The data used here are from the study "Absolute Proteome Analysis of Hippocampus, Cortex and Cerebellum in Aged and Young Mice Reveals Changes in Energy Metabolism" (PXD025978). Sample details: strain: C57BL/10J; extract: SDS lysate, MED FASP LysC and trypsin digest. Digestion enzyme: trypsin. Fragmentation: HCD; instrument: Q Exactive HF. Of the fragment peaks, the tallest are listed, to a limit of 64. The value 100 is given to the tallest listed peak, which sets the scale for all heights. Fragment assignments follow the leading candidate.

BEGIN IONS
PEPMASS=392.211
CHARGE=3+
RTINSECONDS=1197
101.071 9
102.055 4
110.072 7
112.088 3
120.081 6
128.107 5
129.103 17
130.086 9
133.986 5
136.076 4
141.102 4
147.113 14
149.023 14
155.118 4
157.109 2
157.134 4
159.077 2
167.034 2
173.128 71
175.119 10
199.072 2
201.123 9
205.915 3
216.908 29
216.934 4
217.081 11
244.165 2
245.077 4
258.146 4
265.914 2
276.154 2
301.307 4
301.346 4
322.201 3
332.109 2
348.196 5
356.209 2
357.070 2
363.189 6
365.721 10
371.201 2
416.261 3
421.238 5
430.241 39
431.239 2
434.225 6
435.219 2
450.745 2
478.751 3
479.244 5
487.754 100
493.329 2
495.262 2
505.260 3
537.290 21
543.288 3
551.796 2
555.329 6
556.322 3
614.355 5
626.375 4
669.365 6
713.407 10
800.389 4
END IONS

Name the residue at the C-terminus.
It is arginine (R).

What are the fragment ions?
175.12 [y1], 416.26 [y3], 322.20 [y5++], 365.72 [y6++], 430.24 [y7++], 487.75 [y8++], 537.29 [y9++], 201.12 [b2], 157.11 [y1-H2O], 626.38 [y5-NH3], 713.41 [y6-NH3], 421.24 [y7-H2O++], 478.75 [y8-H2O++], 479.24 [y8-NH3++], 173.13 [a2], 159.08 [internal-SA], 199.07 [internal-ES-H2O], 217.08 [internal-ES], 245.08 [internal-DE], 332.11 [internal-DES], 101.07 [Imm-Q], 102.06 [Imm-E], 112.09 [Imm-R-NH3]

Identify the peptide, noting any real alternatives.
TVDESARIQR
How sure: 99%